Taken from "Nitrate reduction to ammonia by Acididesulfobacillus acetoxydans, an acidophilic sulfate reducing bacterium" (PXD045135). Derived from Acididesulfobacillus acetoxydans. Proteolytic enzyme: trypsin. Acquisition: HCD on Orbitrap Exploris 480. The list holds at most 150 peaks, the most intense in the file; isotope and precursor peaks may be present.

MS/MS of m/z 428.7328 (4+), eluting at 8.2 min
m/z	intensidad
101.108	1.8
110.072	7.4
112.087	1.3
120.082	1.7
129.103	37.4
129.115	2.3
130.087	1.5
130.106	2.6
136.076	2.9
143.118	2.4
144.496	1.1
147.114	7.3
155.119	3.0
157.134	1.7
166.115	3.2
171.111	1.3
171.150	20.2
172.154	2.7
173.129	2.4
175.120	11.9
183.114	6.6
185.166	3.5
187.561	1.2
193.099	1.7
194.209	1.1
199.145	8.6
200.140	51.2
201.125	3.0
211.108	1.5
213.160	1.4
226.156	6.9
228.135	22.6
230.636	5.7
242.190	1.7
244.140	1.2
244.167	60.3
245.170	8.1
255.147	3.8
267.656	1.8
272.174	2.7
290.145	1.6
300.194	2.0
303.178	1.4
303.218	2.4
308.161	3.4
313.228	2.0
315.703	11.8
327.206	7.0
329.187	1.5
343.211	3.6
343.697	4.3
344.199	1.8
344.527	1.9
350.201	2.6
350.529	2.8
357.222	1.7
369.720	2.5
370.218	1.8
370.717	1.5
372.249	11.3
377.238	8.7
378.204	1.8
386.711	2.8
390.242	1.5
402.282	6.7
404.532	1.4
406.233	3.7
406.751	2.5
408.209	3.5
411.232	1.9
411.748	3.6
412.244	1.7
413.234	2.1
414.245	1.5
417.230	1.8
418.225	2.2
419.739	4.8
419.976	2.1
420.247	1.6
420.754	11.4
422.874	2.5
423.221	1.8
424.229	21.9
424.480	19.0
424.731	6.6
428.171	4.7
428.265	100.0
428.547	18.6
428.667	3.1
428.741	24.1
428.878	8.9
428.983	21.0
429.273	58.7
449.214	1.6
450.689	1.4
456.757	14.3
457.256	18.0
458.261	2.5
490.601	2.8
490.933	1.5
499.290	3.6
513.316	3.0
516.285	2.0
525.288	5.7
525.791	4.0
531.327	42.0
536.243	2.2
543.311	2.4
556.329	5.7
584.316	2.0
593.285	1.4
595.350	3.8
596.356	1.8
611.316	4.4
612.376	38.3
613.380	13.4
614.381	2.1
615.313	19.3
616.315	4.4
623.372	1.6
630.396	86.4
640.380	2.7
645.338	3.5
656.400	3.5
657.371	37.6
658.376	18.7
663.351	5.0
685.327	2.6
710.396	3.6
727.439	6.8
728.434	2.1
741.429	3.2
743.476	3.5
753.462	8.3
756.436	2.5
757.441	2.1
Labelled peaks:
y1 175.120
y2 272.174
y3 343.211
y6 584.316
y8 2+ 406.233
y9 2+ 456.757
y10 2+ 525.288
y10 3+ 350.529
b3 449.214
b5 663.351
y2-NH3 255.147
y10-H2O 2+ 516.285
b5-H2O 645.338
p-H2O 4+ 424.229
p-NH3 4+ 424.480
imm H 110.072
imm R-NH3 112.087
imm R 129.115
imm Y 136.076
p-NH3 4+ isotope 424.731
y10 2+ isotope 525.791
Best candidate: YRELTHTARPSGAPR
Chance of being right: 90%
Mods: none; Formula: C73H118N26O22; Theoretical neutral mass: 1710.8914 Da; Error: +6.2 ppm; Bonds covered: 8 of 14; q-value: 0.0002; Organism: Acididesulfobacillus acetoxydans; Precursor neutral mass: 1710.902 Da